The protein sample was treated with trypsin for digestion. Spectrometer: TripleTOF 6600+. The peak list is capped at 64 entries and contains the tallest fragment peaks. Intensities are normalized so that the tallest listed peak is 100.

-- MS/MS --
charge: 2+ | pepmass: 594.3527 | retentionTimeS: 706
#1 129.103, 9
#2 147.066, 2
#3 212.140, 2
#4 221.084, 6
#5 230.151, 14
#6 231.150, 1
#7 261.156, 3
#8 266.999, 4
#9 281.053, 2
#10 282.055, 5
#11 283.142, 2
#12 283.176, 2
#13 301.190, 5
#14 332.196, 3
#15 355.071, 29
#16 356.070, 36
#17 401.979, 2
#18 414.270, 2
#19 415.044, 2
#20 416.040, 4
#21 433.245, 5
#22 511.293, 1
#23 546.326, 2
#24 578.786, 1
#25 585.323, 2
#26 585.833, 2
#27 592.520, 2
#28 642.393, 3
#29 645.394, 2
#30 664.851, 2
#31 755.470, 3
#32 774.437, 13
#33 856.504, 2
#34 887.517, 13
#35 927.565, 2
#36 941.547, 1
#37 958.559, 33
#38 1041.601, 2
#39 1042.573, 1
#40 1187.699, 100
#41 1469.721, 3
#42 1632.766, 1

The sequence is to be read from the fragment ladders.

Precursor record: m/z 594.3527 | charge 2+ | neutral mass 1186.691 Da.

y series (read from the C-terminus; start 19.018, water plus a proton):
y2 261.156: +242.138 = a gap that fits E + L/I, or K + N (order open)
y3 332.196: +71.040 = A
y4 433.245: +101.049 = T
y5 546.326: +113.081 = L/I
y6 645.394: +99.068 = V
y7 774.437: +129.043 = E
y8 887.517: +113.080 = L/I
y9 958.559: +71.042 = A
Last y -> MH+ (whole peptide): 229.14 = a gap that fits K + T (order open)

Reading from the N-terminal end, the b series starts at a proton (1.007):
b2 230.151: +229.144 = a gap that fits K + T (order open)
b3 301.190: +71.039 = A
b4 414.270: +113.080 = L/I
b6 642.393: +228.123 = a gap that fits D + L/I, or E + V (order open)
b7 755.470: +113.077 = L/I
b8 856.504: +101.034 = T
b10 1041.601: +185.097 = a gap that fits A + N, or G + K, or G + Q (order open)
Remainder from the last b ion to MH+ minus water: 128.09 = K

Given the precursor mass, the b ion at 1041.601 and the y ion at 261.156 break bonds that are 114.05 apart: N

Partial sequence: <229.144>ALEVLTANK. Leu and Ile weigh the same, so both are written L.

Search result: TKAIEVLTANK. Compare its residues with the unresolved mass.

229.144 Da is TK, whose residues add up to 229.143.
Its calculated mass is 1186.692 Da, and the precursor gives 1186.691.

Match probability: 99%
Annotation: y2 at 261.16, y3 at 332.20, y4 at 433.25, y5 at 546.33, y6 at 645.39, y7 at 774.44, y8 at 887.52, y9 at 958.56, b2 at 230.15, b3 at 301.19, b4 at 414.27, b6 at 642.39, b7 at 755.47, b8 at 856.50, b9 at 927.57, b10 at 1041.60, y1-H2O at 129.10, y9-NH3 at 941.55, b2-H2O at 212.14, b3-H2O at 283.18, prec-NH3^2+ at 585.83, prec at 1187.70